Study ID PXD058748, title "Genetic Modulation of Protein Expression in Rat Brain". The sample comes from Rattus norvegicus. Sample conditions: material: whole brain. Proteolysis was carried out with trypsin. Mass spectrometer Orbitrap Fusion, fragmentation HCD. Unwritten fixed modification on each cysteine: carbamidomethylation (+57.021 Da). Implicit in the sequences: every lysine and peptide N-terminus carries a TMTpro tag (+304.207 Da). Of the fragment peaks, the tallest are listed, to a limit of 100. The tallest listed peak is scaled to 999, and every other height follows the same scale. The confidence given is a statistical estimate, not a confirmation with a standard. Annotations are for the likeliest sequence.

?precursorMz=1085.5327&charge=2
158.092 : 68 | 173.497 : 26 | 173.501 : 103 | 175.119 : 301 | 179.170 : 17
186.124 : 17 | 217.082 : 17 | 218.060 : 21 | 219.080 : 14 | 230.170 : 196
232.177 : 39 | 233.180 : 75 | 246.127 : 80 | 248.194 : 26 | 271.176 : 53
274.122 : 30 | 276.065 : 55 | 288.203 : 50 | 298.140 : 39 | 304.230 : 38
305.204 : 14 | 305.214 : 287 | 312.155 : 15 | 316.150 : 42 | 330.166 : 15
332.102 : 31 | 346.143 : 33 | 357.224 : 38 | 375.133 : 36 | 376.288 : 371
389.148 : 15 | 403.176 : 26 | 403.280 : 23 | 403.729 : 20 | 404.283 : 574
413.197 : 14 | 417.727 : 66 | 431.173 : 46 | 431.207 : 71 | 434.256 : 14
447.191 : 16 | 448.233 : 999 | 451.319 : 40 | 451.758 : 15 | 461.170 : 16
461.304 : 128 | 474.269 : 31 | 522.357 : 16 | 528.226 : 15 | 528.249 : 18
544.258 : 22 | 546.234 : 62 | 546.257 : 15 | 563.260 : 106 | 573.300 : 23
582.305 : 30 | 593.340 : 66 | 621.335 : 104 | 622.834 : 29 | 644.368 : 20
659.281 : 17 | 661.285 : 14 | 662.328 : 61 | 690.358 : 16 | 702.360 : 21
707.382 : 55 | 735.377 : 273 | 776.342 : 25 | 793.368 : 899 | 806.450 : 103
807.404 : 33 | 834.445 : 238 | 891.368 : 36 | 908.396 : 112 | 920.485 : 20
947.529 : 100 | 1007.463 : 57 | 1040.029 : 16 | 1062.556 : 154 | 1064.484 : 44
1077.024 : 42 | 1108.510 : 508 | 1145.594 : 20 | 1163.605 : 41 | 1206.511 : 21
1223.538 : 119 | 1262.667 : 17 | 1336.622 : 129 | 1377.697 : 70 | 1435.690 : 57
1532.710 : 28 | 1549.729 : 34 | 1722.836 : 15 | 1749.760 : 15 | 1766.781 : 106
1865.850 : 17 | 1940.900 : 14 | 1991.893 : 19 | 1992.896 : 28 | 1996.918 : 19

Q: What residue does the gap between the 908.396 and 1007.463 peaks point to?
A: Peak-to-peak difference 99.067; matches valine (V), residue mass 99.068.

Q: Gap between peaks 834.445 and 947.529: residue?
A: Measured gap 113.084 versus residue mass 113.084: a match to leucine or isoleucine (L/I).

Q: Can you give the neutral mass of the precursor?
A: 2169.051 Da [(m/z − 1.00728) × 2].

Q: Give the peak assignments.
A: 158.09 (y1-NH3); 175.12 (y1); 217.08 (internal-DT); 218.06 (internal-GC); 246.13 (internal-CL-CO); 271.18 (y2-NH3); 274.12 (internal-CL); 276.07 (internal-DC); 288.20 (y2); 298.14 (internal-DTV-H2O); 305.21 (intact tag); 312.16 (internal-LDT-H2O); 316.15 (internal-DTV); 330.17 (internal-LDT); 332.10 (internal-GCN); 346.14 (internal-VDM); 375.13 (internal-VDC); 376.29 (a1); 389.15 (internal-DCL); 404.28 (b1); 431.17 (internal-GCNV); 431.21 (y3-NH3); 447.19 (internal-TVDM); 448.23 (y3); 461.17 (internal-DMVD); 461.30 (b2); 546.23 (y4-NH3); 563.26 (y4); 593.34 (a3); 621.34 (b3); 662.33 (y5); 707.38 (a4); 735.38 (b4); 776.34 (y6-NH3); 793.37 (y6); 806.45 (a5); 834.45 (b5); 891.37 (y7-NH3); 908.40 (y7); 947.53 (b6); 1007.46 (y8); 1062.56 (b7); 1077.02 (parent-NH3^2); 1108.51 (y9); 1145.59 (b8-H2O); 1163.61 (b8); 1206.51 (y10-NH3); 1223.54 (y10); 1262.67 (b9); 1336.62 (y11); 1377.70 (b10); 1435.69 (y12); 1532.71 (y13-NH3); 1549.73 (y13); 1722.84 (b13); 1749.76 (y15-NH3); 1766.78 (y15); 1865.85 (b14-NH3)

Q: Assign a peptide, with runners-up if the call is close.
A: VGCNVLDTVDMVDCLR
How sure: 99%
Lower-ranked matches: -

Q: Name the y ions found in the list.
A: y1, y2, y3, y4, y5, y6, y7, y8, y9, y10, y11, y12, y13 and y15.

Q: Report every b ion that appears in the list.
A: b1, b2, b3, b4, b5, b6, b7, b8, b9, b10 and b13.

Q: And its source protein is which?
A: Neuroligin-3 (Nlgn3, Q62889), residues 338 to 353.

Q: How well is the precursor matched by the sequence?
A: Calculated m/z 1085.5349 implies an error of -2.0 ppm.